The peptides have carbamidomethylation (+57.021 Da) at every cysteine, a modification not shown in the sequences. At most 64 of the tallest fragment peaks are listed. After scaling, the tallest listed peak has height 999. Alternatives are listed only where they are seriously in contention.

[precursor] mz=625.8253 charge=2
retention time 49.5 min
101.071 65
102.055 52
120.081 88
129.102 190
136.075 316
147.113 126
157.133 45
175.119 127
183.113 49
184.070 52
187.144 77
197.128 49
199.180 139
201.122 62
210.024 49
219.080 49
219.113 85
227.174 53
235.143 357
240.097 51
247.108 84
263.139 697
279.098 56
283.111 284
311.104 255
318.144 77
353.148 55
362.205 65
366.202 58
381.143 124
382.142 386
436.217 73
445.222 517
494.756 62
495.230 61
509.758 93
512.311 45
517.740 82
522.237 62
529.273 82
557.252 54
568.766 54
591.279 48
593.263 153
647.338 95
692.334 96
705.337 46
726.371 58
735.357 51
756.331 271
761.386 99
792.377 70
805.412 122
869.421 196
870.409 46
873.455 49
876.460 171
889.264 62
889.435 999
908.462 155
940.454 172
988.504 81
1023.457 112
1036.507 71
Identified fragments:
m/z 102.055: imm. E
m/z 136.075: imm. Y
m/z 175.119: y1
m/z 235.143: a2
m/z 263.139: b2
m/z 362.205: b3
m/z 436.217: y9-18^2
m/z 445.222: y9^2
m/z 494.756: y10^2
m/z 735.357: y7
m/z 792.377: y8
m/z 889.435: y9
m/z 988.504: y10
Leading candidate: VYVPGSSSEGLR
How sure: high, 90%
Close rivals: -
Modifications: none
Molecular formula: C54H87N15O19
Monoisotopic mass: 1249.6303 Da
Precursor mass error: +4.6 ppm
Intensity explained: 40%
Backbone bonds with an ion: 5 of 11
Measured neutral mass: 1249.636 Da
Likely co-fragmented peptide: M(ox)YALYAAM(ox)ER [z=2] - b2 311.104, b3 382.142, b4 495.230, y4 522.237, y6 756.331, y7 869.421, y8 940.454

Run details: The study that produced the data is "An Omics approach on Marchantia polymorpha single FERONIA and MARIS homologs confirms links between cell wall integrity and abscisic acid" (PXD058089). The sample was prepared from Marchantia polymorpha. Sample conditions: run type: fraction series; material: thallus with rhizoids; pooled conditions: Tak-1, Tak-2, Mpfer-1, Mpmri-1; extract: strong cation exchange fractionation; fraction: SCX fraction 6. Digestion: trypsin. The fragmentation method was HCD, and the measurements were made on Q Exactive Plus.